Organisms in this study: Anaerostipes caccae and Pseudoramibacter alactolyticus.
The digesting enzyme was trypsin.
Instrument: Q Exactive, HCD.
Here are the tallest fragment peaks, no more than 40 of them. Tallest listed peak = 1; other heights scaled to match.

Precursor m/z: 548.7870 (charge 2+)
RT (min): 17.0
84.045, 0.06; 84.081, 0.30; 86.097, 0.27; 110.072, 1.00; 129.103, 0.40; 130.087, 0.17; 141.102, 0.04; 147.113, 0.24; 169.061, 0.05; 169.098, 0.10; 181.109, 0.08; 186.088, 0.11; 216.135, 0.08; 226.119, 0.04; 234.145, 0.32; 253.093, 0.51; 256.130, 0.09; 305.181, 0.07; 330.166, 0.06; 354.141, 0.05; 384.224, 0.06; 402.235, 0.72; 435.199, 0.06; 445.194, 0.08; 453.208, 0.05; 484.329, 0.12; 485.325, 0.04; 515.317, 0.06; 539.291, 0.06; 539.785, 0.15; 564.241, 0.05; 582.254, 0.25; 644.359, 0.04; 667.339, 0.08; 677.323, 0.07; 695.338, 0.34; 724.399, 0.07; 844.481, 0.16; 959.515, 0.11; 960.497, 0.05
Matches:
  HDTVEIPASK, firm, 99%
Elemental formula: C47H77N13O17; Error: +3.1 ppm; Matched intensity: 91%; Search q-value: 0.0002; Taxon: Anaerostipes caccae; Order not shown by the fragments: none
Labelled peaks:
mz,ion
84.045,E-18 immonium
84.081,K-17 immonium
86.097,L/I immonium
110.072,H immonium
129.103,y1-18
130.087,y1-17
141.102,internal-PA-28
147.113,y1
169.098,internal-PA
216.135,y2-18
234.145,y2
253.093,b2
256.130,internal-PAS
305.181,y3
330.166,internal-TVE
354.141,b3
384.224,y4-18
402.235,y4
435.199,b4-18
445.194,internal-DTVE
453.208,b4
515.317,y5
539.785,precursor-18^2
564.241,b5-18
582.254,b5
644.359,y6
667.339,a6
677.323,b6-18
695.338,b6
844.481,y8
959.515,y9